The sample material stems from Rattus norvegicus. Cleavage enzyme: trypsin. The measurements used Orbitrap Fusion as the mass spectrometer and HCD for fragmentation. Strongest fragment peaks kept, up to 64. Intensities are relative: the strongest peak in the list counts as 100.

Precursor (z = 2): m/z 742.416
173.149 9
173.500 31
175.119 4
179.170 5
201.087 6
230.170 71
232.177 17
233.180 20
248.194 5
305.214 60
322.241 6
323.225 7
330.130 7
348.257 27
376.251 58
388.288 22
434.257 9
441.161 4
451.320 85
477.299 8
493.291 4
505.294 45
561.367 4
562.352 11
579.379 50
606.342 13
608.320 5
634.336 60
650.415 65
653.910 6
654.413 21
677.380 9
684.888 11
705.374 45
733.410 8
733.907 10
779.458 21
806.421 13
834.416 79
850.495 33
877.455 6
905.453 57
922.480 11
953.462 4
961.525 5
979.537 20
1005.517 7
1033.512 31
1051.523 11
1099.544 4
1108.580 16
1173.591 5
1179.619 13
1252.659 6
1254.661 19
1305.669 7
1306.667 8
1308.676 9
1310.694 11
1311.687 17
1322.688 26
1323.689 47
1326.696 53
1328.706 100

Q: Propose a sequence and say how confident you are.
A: [TMTpro]-AEEAEAQK[TMTpro] (confidence 99%)

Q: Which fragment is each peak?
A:
- y1, 451.320
- y2, 579.379
- y3, 650.415
- y4, 779.458
- y5, 850.495
- y6, 979.537
- y7, 1108.580
- b1, 376.251
- b2, 505.294
- b3, 634.336
- b4, 705.374
- b5, 834.416
- b6, 905.453
- b7, 1033.512
- y2-H2O, 561.367
- y2-NH3, 562.352
- y6-H2O, 961.525
- a1, 348.257
- a2, 477.299
- a3, 606.342
- a4, 677.380
- a5, 806.421
- a6, 877.455
- a7, 1005.517
- parent-H2O++, 733.410
- parent-NH3++, 733.907
- internal-EA, 201.087
- internal-EEA, 330.130
- tag ion, 305.214

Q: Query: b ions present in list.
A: b1, b2, b3, b4, b5, b6 and b7.

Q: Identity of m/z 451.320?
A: m/z 451.320 is labelled y1, which refers to the last residue (K), charge 1+.

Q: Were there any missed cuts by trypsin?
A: No missed cleavages.